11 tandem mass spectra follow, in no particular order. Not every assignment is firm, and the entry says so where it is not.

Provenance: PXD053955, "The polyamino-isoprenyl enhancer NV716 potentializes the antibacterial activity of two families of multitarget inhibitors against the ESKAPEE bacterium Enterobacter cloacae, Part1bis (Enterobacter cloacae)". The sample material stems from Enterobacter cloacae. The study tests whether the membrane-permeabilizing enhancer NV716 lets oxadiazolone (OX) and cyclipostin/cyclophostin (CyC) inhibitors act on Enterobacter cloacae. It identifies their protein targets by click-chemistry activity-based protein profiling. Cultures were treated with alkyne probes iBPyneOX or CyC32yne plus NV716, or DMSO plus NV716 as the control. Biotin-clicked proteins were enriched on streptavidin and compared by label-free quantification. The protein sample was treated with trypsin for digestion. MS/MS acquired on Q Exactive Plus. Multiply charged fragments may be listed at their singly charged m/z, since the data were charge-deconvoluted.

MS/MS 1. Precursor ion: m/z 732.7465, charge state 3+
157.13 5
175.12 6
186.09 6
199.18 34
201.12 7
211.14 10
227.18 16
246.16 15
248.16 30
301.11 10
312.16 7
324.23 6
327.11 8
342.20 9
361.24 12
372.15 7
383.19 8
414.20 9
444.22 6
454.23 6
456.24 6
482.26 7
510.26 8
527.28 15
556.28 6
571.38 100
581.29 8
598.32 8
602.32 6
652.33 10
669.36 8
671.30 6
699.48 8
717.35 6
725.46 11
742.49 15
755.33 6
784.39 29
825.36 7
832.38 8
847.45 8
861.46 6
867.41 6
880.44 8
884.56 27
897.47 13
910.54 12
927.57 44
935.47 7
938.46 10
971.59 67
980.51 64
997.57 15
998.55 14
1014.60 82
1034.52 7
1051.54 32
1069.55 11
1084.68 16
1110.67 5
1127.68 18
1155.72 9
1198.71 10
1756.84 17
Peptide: LLDNAAADLTAISGQK(+43.01)PLITK - probable, 90%
Peak labels: 571.38: y5, 1014.60: y9, 980.51: b10-H2O, 927.57: y8, 199.18: a2, 1051.54: b11-H2O, 248.16: y2, 784.39: b8, 1127.68: y10, 227.18: b2, 742.49: y6, 527.28: b5, 997.57: y9-NH3, 897.47: b9, 361.24: y3, 910.54: y8-NH3, 1069.55: b11, 725.46: y6-NH3, 211.14: internal PL, 652.33: b7-NH3, 1198.71: y11, 301.11: internal DNA, 342.20: b3, 414.20: internal LDNA, 510.26: b5-NH3, 880.44: b9-NH3, 669.36: b7, 598.32: b6, 581.29: b6-NH3, 201.12: internal IS, 372.15: internal DNAA, 324.23: internal PLI, 444.22: internal SGQK(+43.01), 186.09: internal NA

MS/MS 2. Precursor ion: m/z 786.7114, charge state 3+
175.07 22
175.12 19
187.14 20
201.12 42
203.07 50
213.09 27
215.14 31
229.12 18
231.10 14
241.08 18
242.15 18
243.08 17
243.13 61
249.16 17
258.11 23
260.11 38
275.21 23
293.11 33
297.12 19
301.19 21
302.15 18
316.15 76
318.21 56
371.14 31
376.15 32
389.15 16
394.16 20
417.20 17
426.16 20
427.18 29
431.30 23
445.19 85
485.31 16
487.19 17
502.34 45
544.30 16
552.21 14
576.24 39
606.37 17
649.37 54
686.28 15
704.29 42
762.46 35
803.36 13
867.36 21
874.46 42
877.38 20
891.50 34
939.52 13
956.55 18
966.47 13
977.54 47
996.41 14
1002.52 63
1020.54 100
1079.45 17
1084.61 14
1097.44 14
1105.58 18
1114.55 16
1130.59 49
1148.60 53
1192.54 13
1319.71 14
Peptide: SDLEMQYETLQEELM(+15.99)ALK(+43.01)K - probable, 90%
Peak labels: 1020.54: y8, 445.19: b4, 316.15: b3, 1002.52: y8-H2O, 243.13: internal LE, 318.21: y2, 649.37: y5, 1148.60: y9, 203.07: b2, 1130.59: y9-H2O, 502.34: y4, 704.29: b6, 201.12: internal DL-CO, 576.24: b5, 260.11: internal MQ, 762.46: y6, 891.50: y7, 293.11: internal YE, 376.15: internal YET-H2O, 371.14: internal EMQ-H2O, 215.14: internal TL, 427.18: b4-H2O, 213.09: internal ET-H2O, 258.11: internal QE, 431.30: y3, 175.07: a2, 301.19: y2-NH3, 867.36: b7, 394.16: internal YET, 187.14: internal TL-CO, 229.12: internal DL, 956.55: y8-CH4SO, 242.15: internal LQ, 417.20: a4, 1079.45: b9-H2O, 389.15: internal EMQ, 485.31: y4-NH3, 686.28: b6-H2O, 1097.44: b9, 552.21: internal EMQY, 231.10: internal ET, 996.41: b8, 1192.54: b10-H2O

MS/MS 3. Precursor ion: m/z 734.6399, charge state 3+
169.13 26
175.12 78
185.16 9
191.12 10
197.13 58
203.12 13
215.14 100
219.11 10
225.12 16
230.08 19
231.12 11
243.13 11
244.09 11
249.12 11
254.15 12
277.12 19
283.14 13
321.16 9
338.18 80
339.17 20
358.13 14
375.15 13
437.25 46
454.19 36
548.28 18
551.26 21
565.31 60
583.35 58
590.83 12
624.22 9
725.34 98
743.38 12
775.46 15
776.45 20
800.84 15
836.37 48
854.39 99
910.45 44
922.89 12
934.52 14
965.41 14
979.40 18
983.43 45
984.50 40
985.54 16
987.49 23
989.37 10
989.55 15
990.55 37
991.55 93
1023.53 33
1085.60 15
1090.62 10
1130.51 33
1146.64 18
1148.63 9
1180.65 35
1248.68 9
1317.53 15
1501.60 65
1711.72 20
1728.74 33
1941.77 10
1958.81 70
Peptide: EINDQVGEYFEEC(+57.02)QVYR plus an aluminium ion in place of three protons (+23.958 Da), site not determined - probable, 90%
Peak labels: 215.14: a2, 854.39: y6, 725.34: y5, 338.18: y2, 175.12: y1, 565.31: y4, 836.37: y6-H2O, 437.25: y3, 983.43: y7, 1130.51: y8, 339.17: b3-H2O, 277.12: internal FE, 548.28: y4-NH3, 225.12: b2-H2O, 965.41: y7-H2O, 249.12: internal FE-CO, 243.13: b2, 1941.77: y15-H2O, 624.22: b5, 321.16: y2-NH3

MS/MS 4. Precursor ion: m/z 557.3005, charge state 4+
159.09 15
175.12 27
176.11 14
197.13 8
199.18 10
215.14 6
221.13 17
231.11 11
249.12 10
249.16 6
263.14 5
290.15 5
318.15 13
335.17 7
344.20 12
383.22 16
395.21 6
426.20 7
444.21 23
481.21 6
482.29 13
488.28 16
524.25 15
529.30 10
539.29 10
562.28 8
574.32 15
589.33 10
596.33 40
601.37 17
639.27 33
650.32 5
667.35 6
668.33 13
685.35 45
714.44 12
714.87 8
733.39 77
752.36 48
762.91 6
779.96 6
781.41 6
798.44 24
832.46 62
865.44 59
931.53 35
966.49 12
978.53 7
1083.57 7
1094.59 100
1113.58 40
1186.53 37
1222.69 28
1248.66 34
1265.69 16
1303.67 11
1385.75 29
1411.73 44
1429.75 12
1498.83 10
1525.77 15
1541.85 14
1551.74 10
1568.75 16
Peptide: KADEIQIYK(+43.01)YVVHNVAHR - probable, 90%
Peak labels: 1094.59: y9, 733.39: y6, 832.46: y7, 685.35: b6, 1411.73: y11-NH3, 596.33: y5, 931.53: y8, 1248.66: y10-NH3, 175.12: y1, 798.44: b7, 444.21: b4, 383.22: y3, 1265.69: y10, 1541.85: y12, 668.33: b6-NH3, 482.29: y4, 539.29: b5-H2O, 426.20: b4-H2O, 335.17: internal YK(+43.01), 762.91: y12-NH3²⁺, 781.41: b7-NH3, 667.35: b6-H2O, 290.15: y5-NH3²⁺, 263.14: internal YV

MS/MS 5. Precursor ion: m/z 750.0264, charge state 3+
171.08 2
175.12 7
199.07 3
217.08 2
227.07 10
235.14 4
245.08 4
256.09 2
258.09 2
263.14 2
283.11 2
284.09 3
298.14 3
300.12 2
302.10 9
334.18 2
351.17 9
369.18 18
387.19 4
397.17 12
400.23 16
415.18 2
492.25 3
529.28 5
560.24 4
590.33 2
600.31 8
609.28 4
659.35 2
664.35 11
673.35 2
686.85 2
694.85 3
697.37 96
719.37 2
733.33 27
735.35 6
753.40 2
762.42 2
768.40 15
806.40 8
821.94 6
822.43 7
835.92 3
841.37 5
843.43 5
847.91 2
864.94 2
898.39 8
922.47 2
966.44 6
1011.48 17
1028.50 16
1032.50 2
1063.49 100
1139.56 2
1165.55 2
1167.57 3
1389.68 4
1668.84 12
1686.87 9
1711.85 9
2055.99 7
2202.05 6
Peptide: unidentified

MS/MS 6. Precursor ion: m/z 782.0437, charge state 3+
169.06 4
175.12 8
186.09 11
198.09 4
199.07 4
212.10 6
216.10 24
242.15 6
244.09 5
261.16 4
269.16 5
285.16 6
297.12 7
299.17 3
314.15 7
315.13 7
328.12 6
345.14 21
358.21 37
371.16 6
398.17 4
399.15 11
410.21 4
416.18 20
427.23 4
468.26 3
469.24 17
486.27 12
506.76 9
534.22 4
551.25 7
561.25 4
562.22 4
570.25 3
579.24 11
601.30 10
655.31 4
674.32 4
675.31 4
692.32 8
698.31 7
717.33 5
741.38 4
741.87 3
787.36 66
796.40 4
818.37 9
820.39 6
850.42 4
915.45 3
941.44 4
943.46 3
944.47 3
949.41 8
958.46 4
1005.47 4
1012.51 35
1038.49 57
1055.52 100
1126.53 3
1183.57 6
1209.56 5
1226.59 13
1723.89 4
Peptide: unidentified

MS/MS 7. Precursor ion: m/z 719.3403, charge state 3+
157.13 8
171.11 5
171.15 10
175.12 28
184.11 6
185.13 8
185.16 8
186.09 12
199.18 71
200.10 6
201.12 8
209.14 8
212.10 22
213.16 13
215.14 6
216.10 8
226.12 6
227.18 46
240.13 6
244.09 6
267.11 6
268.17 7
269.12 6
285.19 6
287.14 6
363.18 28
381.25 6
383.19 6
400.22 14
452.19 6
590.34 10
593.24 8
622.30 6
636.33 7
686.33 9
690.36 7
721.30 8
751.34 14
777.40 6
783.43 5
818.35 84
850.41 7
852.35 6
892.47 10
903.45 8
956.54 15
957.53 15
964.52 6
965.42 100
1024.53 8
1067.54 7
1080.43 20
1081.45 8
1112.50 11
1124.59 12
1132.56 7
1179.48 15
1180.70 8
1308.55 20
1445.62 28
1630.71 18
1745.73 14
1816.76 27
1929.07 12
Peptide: LLLAN(+0.98)GQHEVDFPQDDGMR - probable, 95%
Peak labels: 965.42: y8, 818.35: y7, 199.18: a2, 227.18: b2, 175.12: y1, 363.18: y3, 1445.62: y12, 1816.76: y16, 1080.43: y9, 1308.55: y11, 1745.73: y15, 186.09: internal GQ, 185.13: internal LA, 593.24: y5, 216.10: internal QD-CO, 157.13: internal LA-CO, 721.30: y6, 226.12: internal PQ, 452.19: internal GQHE, 244.09: internal QD, 267.11: internal HE

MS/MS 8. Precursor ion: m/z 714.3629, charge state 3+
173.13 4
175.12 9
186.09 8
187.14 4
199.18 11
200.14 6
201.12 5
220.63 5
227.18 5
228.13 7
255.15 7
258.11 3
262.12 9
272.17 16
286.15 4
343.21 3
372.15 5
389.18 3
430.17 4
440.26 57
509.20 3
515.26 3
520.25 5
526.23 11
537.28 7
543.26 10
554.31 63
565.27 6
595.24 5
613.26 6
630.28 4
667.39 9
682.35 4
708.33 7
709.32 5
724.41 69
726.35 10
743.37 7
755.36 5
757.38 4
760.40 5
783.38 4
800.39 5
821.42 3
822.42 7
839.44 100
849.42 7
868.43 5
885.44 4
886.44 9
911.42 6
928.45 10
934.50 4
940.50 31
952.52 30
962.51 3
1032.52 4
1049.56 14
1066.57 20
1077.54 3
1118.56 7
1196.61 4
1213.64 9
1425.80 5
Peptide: AADNK(+43.01)SLGQFNLDGINPAPR - probable, 85%; alternatively anything else - unlikely, 15%
Peak labels: 839.44: y8, 724.41: y7, 554.31: y5, 440.26: y4, 952.52: y9, 1066.57: y10, 272.17: y2, 526.23: b5-NH3, 543.26: b5, 928.45: b9, 667.39: y6, 262.12: internal FN, 175.12: y1, 1213.64: y11, 186.09: internal GQ, 537.28: y5-NH3, 743.37: b7, 228.13: internal NL, 255.15: y2-NH3, 822.42: y8-NH3, 613.26: b6-NH3, 911.42: b9-NH3, 200.14: internal NL-CO, 800.39: b8, 220.63: y4²⁺, 372.15: b4, 201.12: internal SL, 1196.61: y11-NH3, 173.13: internal SL-CO, 630.28: b6, 515.26: a5, 343.21: y3, 821.42: y8-H2O, 258.11: b3

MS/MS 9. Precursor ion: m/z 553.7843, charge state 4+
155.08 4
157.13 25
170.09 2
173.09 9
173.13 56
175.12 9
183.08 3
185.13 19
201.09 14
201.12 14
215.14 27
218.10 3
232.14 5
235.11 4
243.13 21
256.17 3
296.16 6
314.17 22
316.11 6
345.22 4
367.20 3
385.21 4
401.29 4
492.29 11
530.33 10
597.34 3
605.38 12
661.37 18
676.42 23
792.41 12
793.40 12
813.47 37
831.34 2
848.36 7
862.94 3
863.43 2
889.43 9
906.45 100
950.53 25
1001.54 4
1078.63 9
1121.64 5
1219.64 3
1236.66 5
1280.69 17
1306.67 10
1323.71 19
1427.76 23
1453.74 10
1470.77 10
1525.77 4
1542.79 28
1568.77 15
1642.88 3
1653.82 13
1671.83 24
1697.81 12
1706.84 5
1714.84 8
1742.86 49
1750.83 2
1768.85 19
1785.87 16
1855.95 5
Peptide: IEALAEDFSDK(+43.01)HHALFLGR - probable, 85%; alternatively anything else - unlikely, 15%
Peak labels: 813.47: y7, 215.14: a2, 157.13: internal AL-CO, 950.53: y8, 676.42: y6, 314.17: b3, 243.13: b2, 185.13: internal AL, 1768.85: y15-NH3, 1785.87: y15, 1568.77: y13-NH3, 201.09: internal EA, 1697.81: y14-NH3, 605.38: y5, 793.40: y13²⁺, 492.29: y4, 1306.67: y11-NH3, 1453.74: y12-NH3, 1470.77: y12, 175.12: y1, 173.09: internal EA-CO, 889.43: b8, 1714.84: y14, 316.11: internal AED, 296.16: b3-H2O, 1236.66: y10, 1121.64: y9, 232.14: y2, 345.22: y3, 385.21: internal EALA, 235.11: internal FS, 1219.64: y10-NH3, 256.17: internal ALA, 183.08: internal EA-H2O

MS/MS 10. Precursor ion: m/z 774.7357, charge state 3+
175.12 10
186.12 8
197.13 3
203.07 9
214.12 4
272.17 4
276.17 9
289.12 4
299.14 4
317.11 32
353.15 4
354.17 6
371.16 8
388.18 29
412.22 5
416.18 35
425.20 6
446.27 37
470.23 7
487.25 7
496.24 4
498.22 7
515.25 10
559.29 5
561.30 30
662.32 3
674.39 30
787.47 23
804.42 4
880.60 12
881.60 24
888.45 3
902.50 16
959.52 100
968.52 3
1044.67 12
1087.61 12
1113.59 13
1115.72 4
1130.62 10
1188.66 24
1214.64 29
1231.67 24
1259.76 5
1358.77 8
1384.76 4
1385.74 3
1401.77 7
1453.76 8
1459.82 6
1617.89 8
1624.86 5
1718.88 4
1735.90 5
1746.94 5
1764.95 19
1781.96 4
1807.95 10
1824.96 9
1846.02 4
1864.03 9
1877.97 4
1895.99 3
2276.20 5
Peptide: SDNVVFSATGITK(+43.01)GDLLDGITR - probable, 90%
Peak labels: 959.52: y9, 446.27: y4, 416.18: b4, 317.11: b3, 674.39: y6, 561.30: y5, 1214.64: y11-NH3, 388.18: a4, 1231.67: y11, 787.47: y7, 902.50: y8, 1113.59: y10-NH3, 515.25: b5, 1130.62: y10, 175.12: y1, 1807.95: y17, 203.07: b2, 276.17: y2, 186.12: y3-H2O²⁺, 1401.77: y13, 487.25: a5, 498.22: b5-NH3, 214.12: internal NV, 1384.76: y13-NH3, 289.12: a3, 662.32: b6

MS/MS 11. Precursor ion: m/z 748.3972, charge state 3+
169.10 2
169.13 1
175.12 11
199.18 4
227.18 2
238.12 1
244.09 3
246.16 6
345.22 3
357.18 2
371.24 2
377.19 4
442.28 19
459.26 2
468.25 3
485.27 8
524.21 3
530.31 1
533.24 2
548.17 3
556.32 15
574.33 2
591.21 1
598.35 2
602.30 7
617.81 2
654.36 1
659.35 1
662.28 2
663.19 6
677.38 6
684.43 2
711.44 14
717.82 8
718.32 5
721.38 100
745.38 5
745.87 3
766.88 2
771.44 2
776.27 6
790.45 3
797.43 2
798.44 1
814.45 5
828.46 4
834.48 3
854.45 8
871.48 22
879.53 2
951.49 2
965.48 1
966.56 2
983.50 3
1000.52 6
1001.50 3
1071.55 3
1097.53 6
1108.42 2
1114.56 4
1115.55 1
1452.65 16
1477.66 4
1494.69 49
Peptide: LLKENLPASYNEGSK(+43.01)NPVAR - probable, 90%
Peak labels: 871.48: y8, 442.28: y4, 556.32: y5, 711.44: b6, 175.12: y1, 854.45: y8-NH3, 485.27: internal LKEN, 1000.52: y9, 1097.53: y10-NH3, 246.16: y2, 814.45: y7, 1114.56: y10, 199.18: a2, 983.50: y9-NH3, 345.22: y3, 966.56: b9, 662.28: internal PASYNE, 357.18: internal ENL, 766.88: y14²⁺, 879.53: b8, 797.43: y7-NH3, 598.35: b5, 533.24: internal PASYN, 227.18: b2, 169.13: b3-H2O²⁺